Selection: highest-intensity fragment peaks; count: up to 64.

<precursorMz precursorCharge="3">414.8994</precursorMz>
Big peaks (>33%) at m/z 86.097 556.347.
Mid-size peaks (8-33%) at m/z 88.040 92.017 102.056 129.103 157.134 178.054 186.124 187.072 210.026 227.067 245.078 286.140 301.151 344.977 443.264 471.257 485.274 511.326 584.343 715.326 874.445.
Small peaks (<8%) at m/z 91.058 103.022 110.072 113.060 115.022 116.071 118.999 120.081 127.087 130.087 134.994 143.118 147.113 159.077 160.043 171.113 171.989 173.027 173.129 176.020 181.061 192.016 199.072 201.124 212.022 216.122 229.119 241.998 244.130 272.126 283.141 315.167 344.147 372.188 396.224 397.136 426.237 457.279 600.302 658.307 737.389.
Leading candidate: ALLAHEIGFGSK
P(correct): 40%
Observed mass: 1241.676 Da
Marked peaks:
147.113  y1
737.389  y7
874.445  y8
129.103  y1-H2O
130.087  y1-NH3
157.134  a2
86.097  imm L/I
102.056  imm E
110.072  imm H
120.081  imm F

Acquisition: The sample material stems from Homo sapiens. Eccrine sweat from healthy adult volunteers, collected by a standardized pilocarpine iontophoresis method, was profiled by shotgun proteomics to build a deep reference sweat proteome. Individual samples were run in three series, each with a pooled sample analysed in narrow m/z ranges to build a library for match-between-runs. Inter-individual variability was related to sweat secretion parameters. Recorded for this sample: material: eccrine sweat; clinical group: healthy. Digestion: trypsin. Data acquired on Q Exactive Plus. Fragments with a clear isotope pattern were recalculated as singly charged ions.